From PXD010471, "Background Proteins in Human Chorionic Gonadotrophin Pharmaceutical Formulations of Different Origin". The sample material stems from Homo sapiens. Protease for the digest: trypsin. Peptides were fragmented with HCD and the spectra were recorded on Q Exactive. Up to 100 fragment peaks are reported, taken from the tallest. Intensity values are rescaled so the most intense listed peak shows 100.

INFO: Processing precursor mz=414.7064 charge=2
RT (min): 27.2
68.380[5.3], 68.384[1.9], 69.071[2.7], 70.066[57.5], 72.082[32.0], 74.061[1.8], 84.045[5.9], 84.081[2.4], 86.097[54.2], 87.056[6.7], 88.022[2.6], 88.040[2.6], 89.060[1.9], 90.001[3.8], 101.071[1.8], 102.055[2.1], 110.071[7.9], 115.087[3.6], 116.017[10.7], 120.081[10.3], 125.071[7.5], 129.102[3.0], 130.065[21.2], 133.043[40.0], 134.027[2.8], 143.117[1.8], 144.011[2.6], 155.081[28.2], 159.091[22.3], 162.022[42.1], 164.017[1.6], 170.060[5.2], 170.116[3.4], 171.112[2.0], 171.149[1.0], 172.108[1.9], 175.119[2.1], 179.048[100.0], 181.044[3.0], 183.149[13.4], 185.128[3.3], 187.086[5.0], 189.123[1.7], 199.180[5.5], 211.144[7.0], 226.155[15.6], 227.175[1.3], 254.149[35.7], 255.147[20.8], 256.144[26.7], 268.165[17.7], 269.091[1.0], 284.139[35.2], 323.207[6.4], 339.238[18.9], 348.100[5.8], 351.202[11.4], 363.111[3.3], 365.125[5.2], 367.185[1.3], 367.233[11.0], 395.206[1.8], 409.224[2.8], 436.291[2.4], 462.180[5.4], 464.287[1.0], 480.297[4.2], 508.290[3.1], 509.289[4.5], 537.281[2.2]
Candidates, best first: {"IPGVPWC(+57.02)": 0.95}
Elemental formula: C39H57N9O9S
Explained intensity: 67%
Bonds covered: 5 of 6
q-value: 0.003
Species: Homo sapiens
Neutral mass: 827.398 Da
Stretches of unproven order: I1-P2
Explained peaks:
179.048	y1
365.125	y2
462.180	y3
211.144	b2
268.165	b3
367.233	b4
464.287	b5
183.149	a2
339.238	a4
436.291	a5
155.081	int. PG
254.149	int. PGV
256.144	int. PW-CO
284.139	int. PW
351.202	int. PGVP
537.281	int. PGVPW
70.066	immonium P
72.082	immonium V
86.097	immonium L/I
133.043	immonium C(cam)
159.091	immonium W